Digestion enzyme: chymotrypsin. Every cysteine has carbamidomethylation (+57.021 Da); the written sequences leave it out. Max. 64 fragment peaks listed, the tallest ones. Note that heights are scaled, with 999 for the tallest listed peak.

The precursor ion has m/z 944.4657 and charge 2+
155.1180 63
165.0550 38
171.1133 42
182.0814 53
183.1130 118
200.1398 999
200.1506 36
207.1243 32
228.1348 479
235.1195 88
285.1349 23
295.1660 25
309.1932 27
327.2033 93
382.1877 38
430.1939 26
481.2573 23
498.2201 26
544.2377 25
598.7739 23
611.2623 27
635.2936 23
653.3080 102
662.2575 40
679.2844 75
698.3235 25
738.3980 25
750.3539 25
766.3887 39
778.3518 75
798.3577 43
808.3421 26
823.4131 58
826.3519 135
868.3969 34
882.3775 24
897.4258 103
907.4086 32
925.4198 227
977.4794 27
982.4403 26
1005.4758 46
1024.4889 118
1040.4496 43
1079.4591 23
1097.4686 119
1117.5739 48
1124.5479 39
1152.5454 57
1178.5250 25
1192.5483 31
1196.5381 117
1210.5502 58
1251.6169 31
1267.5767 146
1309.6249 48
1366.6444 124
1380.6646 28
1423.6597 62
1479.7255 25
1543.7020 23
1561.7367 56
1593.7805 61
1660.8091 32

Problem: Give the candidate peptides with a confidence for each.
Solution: NIVGGTDNPHFVGDIGIY
Match probability: 98%

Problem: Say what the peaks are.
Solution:
200.1398  a2
228.1348  b2
653.3080  int. PHFVGD
327.2033  b3
235.1195  int. PH
1423.6597  b14
1593.7805  b16
1152.5454  b11
1561.7367  y15
182.0814  y1
1117.5739  y10
1005.4758  b10
171.1133  int. IG
1124.5479  a11
382.1877  int. PHF
1660.8091  y16
207.1243  int. PH-CO
1251.6169  b12
309.1932  b3-H2O
977.4794  a10
295.1660  y2
481.2573  int. PHFV
285.1349  int. HF

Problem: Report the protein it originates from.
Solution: Mitochondrial scaffolding protein 1 (mics-1, Q22638), residues 62 to 79.

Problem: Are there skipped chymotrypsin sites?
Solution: 1 in total, after F11.

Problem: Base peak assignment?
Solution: The peak at m/z 200.1398 belongs to a2, i.e. the first 2 residues (NI), charge 1+, minus CO.

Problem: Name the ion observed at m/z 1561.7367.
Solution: Ion: y15. m/z: 1561.7367. Corresponds to the last 15 residues (GGTDNPHFVGDIGIY), charge 1+.